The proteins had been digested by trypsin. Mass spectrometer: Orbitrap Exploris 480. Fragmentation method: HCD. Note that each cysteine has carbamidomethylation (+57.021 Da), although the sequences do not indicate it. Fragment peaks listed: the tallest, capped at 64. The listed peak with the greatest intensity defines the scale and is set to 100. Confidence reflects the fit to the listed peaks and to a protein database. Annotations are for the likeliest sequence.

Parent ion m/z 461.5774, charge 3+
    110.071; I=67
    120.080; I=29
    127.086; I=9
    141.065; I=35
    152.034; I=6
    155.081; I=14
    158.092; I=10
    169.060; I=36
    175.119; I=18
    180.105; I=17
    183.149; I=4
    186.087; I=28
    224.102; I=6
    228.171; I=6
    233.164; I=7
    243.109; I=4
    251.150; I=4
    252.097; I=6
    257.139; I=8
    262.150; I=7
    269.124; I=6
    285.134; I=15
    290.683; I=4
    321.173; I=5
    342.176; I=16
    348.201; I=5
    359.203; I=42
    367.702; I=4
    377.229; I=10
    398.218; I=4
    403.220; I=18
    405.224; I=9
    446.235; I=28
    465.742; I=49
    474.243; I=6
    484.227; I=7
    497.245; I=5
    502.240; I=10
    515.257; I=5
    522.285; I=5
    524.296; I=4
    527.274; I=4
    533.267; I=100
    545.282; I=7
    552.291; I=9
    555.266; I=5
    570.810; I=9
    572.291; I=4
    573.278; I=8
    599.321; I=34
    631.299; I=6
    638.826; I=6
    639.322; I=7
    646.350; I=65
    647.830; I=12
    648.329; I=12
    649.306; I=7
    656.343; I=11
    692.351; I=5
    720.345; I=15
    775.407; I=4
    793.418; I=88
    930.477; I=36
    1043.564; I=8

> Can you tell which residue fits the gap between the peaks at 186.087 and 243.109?
Measured gap 57.022 versus residue mass 57.021: a match to glycine (G).

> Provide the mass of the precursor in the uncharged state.
The expression (m/z − 1.00728) × 3 evaluates to 1381.710 Da.

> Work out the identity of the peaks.
110.07 (imm. H); 120.08 (imm. F); 127.09 (internal-GP-CO); 155.08 (internal-GP); 158.09 (a2); 169.06 (b2-NH3); 175.12 (y1); 180.11 (y3++); 186.09 (b2); 243.11 (b3); 251.15 (internal-LH); 257.14 (internal-HF-CO); 262.15 (y2); 269.12 (internal-NGP); 285.13 (internal-HF); 342.18 (y3-NH3); 348.20 (internal-PLH); 359.20 (y3); 398.22 (internal-LHF); 405.22 (internal-GPLH); 446.24 (y4); 465.74 (y8++); 515.26 (y5-H2O); 522.29 (y9++); 533.27 (y5); 570.81 (y10++); 572.29 (b6-H2O); 573.28 (b6-NH3); 599.32 (y11++); 646.35 (y6); 647.83 (y12-NH3++); 648.33 (y12-NH3++ isotope); 656.34 (y12++); 720.35 (b7-NH3); 775.41 (y7-H2O); 793.42 (y7); 930.48 (y8); 1043.56 (y9)

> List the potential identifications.
ANGPLHFISSPSR
Estimated confidence: confident
Also possible: n/a